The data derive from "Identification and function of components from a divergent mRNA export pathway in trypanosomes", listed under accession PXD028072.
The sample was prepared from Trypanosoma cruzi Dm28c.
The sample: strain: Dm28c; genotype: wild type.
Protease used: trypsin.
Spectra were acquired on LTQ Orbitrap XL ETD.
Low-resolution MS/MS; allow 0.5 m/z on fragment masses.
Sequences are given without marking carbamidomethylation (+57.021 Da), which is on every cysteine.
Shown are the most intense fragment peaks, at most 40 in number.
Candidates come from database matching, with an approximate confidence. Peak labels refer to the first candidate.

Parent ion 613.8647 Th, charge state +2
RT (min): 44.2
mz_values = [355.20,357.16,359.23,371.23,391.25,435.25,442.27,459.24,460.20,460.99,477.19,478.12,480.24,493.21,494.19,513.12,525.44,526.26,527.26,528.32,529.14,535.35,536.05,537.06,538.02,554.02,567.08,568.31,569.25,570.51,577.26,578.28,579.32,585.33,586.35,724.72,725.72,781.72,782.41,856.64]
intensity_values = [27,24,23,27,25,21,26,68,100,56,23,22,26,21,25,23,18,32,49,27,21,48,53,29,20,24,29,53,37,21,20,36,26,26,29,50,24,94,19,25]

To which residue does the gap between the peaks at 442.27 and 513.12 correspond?
A gap of 70.85 fits alanine (A), residue mass 71.04.

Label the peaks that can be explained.
359.23	y3
856.64	y8
536.05	y10^2+
371.23	b3
442.27	b4
513.12	b5

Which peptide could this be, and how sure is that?
RVDAALIEAIR
Reliability: 90%